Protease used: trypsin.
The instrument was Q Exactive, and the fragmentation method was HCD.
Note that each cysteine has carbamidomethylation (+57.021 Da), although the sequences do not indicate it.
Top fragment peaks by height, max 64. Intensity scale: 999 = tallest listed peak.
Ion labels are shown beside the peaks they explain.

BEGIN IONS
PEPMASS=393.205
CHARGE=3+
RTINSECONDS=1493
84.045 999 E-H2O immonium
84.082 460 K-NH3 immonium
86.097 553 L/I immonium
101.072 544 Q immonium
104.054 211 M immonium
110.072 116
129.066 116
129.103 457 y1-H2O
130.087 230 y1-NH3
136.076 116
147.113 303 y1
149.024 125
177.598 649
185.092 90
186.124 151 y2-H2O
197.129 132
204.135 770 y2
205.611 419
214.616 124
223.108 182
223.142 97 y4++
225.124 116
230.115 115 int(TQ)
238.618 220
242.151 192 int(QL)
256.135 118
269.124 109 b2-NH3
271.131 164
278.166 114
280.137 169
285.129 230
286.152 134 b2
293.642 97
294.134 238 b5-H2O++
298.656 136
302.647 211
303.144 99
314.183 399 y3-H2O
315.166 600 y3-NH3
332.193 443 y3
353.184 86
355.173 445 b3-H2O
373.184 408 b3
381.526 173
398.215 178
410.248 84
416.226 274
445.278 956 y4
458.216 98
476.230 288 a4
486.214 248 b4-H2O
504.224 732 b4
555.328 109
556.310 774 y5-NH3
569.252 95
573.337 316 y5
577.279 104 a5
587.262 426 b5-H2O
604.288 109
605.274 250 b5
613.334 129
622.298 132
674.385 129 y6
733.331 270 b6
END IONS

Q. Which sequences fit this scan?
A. {"ERSMTQLQGK": 0.99}